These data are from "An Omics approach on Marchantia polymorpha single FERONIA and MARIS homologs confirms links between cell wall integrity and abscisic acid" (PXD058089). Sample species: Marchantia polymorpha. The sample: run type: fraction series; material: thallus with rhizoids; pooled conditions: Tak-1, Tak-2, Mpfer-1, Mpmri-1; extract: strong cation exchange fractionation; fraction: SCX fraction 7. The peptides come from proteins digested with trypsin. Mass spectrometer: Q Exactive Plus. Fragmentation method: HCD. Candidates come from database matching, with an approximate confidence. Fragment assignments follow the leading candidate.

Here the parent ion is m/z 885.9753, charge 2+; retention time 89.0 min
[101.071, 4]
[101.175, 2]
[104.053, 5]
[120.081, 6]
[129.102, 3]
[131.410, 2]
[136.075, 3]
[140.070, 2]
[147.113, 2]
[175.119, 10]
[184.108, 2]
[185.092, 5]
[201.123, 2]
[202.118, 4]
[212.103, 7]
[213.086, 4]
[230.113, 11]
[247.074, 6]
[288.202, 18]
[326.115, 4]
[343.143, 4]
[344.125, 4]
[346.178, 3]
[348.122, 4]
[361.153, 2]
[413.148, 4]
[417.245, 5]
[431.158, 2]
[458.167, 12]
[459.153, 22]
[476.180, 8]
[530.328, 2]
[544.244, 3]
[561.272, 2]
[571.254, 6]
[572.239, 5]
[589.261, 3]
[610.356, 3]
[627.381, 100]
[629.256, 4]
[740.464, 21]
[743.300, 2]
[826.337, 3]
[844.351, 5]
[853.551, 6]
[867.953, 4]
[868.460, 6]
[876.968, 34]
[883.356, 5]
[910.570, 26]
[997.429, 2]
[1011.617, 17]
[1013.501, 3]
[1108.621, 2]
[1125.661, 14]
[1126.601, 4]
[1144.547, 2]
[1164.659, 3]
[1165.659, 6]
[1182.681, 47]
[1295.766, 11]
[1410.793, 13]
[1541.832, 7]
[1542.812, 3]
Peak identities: a1 101.071 | imm(M) 104.053 | y1 175.119 | a2 202.118 | b2-18 212.103 | b2-17 213.086 | b2 230.113 | internal MD 247.074 | y2 288.202 | b3-18 343.143 | b3-17 344.125 | internal TMD 348.122 | b3 361.153 | y3 417.245 | b4-18 458.167 | b4-17 459.153 | b4 476.180 | y4 530.328 | a5 561.272 | b5-18 571.254 | b5-17 572.239 | b5 589.261 | y5-17 610.356 | y5 627.381 | b6-17 629.256 | y6 740.464 | b7-17 743.300 | b8-17 844.351 | y7 853.551 | precursor-18^2 876.968 | y8 910.570 | y9 1011.617 | y10 1125.661 | y11-17 1165.659 | y11 1182.681 | y12 1295.766 | y13 1410.793 | y14 1541.832
Peptide call: QTMDLGNTGLIPLEIR
Confidence: 99%
Not ruled out: none
Modifications: none
Chemical formula: C76H131N21O25S
Theoretical neutral mass: 1769.9346 Da
Matched intensity: 85%
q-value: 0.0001
Protein's organism: Marchantia polymorpha